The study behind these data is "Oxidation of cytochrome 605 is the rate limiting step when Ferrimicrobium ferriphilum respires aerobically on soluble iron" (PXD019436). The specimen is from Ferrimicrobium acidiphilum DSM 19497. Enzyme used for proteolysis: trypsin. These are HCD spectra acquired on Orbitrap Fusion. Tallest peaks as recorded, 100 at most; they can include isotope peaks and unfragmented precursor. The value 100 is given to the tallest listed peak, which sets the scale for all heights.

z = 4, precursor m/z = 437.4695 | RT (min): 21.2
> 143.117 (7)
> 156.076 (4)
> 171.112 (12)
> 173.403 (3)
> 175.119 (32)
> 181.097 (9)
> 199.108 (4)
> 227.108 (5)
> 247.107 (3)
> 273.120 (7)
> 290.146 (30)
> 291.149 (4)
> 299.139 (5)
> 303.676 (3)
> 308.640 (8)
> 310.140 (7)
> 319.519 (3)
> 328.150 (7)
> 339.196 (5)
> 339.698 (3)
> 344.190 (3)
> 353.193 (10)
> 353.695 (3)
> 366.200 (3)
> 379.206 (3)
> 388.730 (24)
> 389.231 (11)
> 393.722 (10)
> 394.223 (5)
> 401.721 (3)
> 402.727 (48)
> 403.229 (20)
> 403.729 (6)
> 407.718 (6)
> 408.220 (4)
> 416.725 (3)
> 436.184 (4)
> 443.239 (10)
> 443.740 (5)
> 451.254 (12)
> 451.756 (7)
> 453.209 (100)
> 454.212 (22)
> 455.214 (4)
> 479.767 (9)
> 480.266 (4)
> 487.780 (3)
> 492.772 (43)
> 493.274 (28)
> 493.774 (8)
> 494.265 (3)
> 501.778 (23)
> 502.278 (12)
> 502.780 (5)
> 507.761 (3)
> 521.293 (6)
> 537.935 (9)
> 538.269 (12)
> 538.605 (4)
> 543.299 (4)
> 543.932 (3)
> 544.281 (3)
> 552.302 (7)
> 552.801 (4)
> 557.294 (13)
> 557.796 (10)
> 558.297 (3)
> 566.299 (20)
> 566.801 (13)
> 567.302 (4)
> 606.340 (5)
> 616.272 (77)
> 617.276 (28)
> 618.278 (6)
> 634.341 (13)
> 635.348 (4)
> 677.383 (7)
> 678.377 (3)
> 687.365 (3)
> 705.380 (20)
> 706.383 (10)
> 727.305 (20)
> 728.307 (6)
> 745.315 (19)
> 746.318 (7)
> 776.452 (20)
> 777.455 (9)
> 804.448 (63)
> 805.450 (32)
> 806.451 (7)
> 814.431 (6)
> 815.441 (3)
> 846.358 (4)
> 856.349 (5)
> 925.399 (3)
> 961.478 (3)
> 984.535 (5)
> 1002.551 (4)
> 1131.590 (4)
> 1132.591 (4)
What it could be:
#1 VAGHRPSVPTEYYDR | confident
PTMs: none | Calculated monoisotopic mass: 1745.8485 Da | Share of listed intensity explained: 81% | From protein: Histidinol-phosphatase (FEAC_18500, A0A0D8FTC4)
Marked peaks: a(2) at 143.117, b(2) at 171.112, y(1) at 175.119, int. PT-H2O at 181.097, int. PT at 199.108, y(3)++ at 227.108, y(2)-NH3 at 273.120, y(2) at 290.146, y(2) M+1 at 291.149, y(4)++ at 308.640, int. PTE-H2O at 310.140, int. PTE at 328.150, b(7)-H2O++ at 344.190, b(7)++ at 353.193, b(7)++ M+1 at 353.695, b(8)-H2O++ at 393.722, b(8)-H2O++ M+1 at 394.223, b(8)++ at 402.727, b(8)++ M+1 at 403.229, b(8)++ M+2 at 403.729, b(9)++ at 451.254, b(9)++ M+1 at 451.756, y(3) at 453.209, y(3) M+1 at 454.212, y(3) M+2 at 455.214, b(10)-H2O++ at 492.772, b(10)-H2O++ M+1 at 493.274, b(10)-H2O++ M+2 at 493.774, b(10)++ at 501.778, b(10)++ M+1 at 502.278, b(10)++ M+2 at 502.780, b(5) at 521.293, b(11)-H2O++ at 557.294, b(11)-H2O++ M+1 at 557.796, b(11)-H2O++ M+2 at 558.297, b(11)++ at 566.299, b(11)++ M+1 at 566.801, b(11)++ M+2 at 567.302, y(4) at 616.272, y(4) M+1 at 617.276, y(4) M+2 at 618.278, a(7) at 677.383, b(7)-H2O at 687.365, b(7) at 705.380, b(7) M+1 at 706.383, y(5)-H2O at 727.305, y(5)-H2O M+1 at 728.307, y(5) at 745.315, y(5) M+1 at 746.318, a(8) at 776.452, a(8) M+1 at 777.455, b(8) at 804.448, b(8) M+1 at 805.450, b(8) M+2 at 806.451, y(6) at 846.358, y(7)-H2O at 925.399, b(10)-H2O at 984.535, b(10) at 1002.551, b(11) at 1131.590, b(11) M+1 at 1132.591